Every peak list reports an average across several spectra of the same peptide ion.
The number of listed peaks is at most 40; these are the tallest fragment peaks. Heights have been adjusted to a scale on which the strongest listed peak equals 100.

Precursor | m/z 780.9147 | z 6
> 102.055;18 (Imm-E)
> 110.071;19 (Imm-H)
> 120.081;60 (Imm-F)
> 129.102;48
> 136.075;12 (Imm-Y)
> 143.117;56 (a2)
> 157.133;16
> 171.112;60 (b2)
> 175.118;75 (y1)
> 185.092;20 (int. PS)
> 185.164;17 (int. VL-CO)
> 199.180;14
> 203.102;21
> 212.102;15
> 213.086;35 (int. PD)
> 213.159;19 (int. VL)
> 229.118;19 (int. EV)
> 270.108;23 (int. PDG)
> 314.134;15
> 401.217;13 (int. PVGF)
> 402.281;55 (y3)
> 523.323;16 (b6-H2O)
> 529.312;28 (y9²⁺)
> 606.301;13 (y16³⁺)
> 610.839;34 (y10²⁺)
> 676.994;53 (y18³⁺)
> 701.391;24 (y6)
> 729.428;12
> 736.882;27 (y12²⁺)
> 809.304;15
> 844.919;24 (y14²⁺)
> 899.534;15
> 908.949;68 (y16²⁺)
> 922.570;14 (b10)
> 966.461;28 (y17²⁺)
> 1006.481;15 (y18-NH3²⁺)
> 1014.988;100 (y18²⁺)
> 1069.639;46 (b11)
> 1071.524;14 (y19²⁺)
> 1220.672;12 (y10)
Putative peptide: AVVASLKPVGFIASAIADGVTETEVLLPDGASEHDYSLRPSDVKR
Match probability: 0.90
Competing matches: none found
Modified residues: none | Elemental formula: C207H335N55O68 | Calculated mass: 4679.4447 Da | Backbone bonds with an ion: 14 of 44 | Taxon: Escherichia coli

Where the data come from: In terms of species, the sample is from Escherichia coli. Fragmentation technique: HCD.